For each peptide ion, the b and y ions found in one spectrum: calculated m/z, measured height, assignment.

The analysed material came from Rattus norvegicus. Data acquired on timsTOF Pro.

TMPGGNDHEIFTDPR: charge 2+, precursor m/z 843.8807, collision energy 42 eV
272.1717 100 y_2
444.1911 12 b_5
635.3148 25 y_5
748.3988 23 y_6
810.3199 20 b_8
877.4414 8 y_7
939.3625 21 b_9
1014.5003 3 y_8
1052.4465 10 b_10
1129.5272 14 y_9
1300.5626 6 b_12
1357.6132 26 y_12
1415.5896 15 b_13
1454.6659 11 y_13

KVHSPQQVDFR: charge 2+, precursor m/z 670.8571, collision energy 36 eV
322.1874 100 y_2
452.2616 26 b_4
889.4526 35 y_7
904.4999 11 b_8
976.4847 23 y_8
1019.5269 46 b_9
1113.5436 28 y_9
1166.5953 18 b_10

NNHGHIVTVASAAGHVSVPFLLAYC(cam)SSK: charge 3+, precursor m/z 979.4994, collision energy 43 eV
147.1128 8 y_1
366.1520 100 b_3
423.1735 59 b_4
560.2324 19 b_5
826.9162 73 b_17 2+
828.3920 11 y_7
876.4504 54 b_18 2+
1185.5973 50 y_10
1228.6453 46 b_24 2+
1284.6656 23 y_11
1308.6606 82 b_25 2+

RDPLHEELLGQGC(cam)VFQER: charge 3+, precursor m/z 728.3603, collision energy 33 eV
290.1479 47 y_4 2+
439.2118 75 b_7 2+
482.2722 54 b_4
495.7538 6 b_8 2+
512.2375 96 y_8 2+
552.2958 100 b_9 2+
579.2885 42 y_4
580.8066 71 b_10 2+
619.3311 37 b_5
644.8359 60 b_11 2+
673.3466 88 b_12 2+
678.3569 71 y_5
748.3737 78 b_6
782.8749 55 y_13 2+
838.3876 24 y_6
851.4043 17 y_14 2+
895.4091 40 y_7
940.4596 43 b_16 2+
990.5003 24 b_8
1023.4677 6 y_8
1080.4891 50 y_9
1193.5731 35 y_10
1435.6998 7 y_12

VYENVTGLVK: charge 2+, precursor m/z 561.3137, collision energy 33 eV
246.1812 43 y_2
263.1390 33 b_2
359.2653 26 y_3
392.1816 24 b_3
416.2867 31 y_4
506.2245 45 b_4
517.3344 61 y_5
616.4028 33 y_6
730.4457 54 y_7
763.3621 5 b_7
859.4883 100 y_8
876.4462 28 b_8
1022.5517 47 y_9